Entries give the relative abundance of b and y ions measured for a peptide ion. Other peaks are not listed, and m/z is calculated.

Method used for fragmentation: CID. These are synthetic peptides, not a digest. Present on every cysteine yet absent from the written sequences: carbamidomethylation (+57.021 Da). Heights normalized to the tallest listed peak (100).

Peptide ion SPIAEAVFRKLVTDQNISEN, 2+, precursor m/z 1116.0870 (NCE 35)
369.213 2 b4
462.219 2 y4
498.256 5 b5
569.293 12 b6
576.262 3 y5
606.859 2 b11++
656.393 1 b12++
668.361 12 b7
704.321 15 y6
706.917 3 b13++
764.430 14 b14++
815.430 6 b8
819.348 6 y7
828.459 9 b15++
867.463 8 y15++
885.481 32 b16++
920.396 22 y8
931.984 2 y16++
942.023 43 b17++
967.503 12 y17++
971.531 32 b9
985.539 8 b18++
1019.464 11 y9
1024.045 4 y18++
1050.060 53 b19++
1072.571 3 y19++
1099.626 39 b10
1132.548 2 y10
1212.710 60 b11
1260.643 8 y11
1311.778 100 b12
1412.826 18 b13
1416.744 8 y12
1527.853 100 b14
1563.812 9 y13
1655.911 8 b15
1662.881 3 y14
1733.918 3 y15
1769.954 1 b16
1933.998 1 y17

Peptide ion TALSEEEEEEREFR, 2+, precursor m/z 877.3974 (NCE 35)
286.176 3 b3
322.187 67 y2
373.208 1 b4
451.230 23 y3
497.733 6 y7++
502.251 2 b5
562.254 23 y8++
607.331 42 y4
626.776 39 y9++
631.293 4 b6
652.286 2 b11++
691.297 8 y10++
716.807 4 b12++
734.813 20 y11++
736.374 35 y5
760.336 5 b7
791.355 21 y12++
826.874 8 y13++
865.416 18 y6
889.379 2 b8
994.459 18 y7
1018.421 7 b9
1123.501 10 y8
1147.464 9 b10
1252.544 3 y9
1303.565 18 b11
1381.587 2 y10
1432.607 100 b12
1468.619 3 y11
1579.676 25 b13
1581.703 2 y12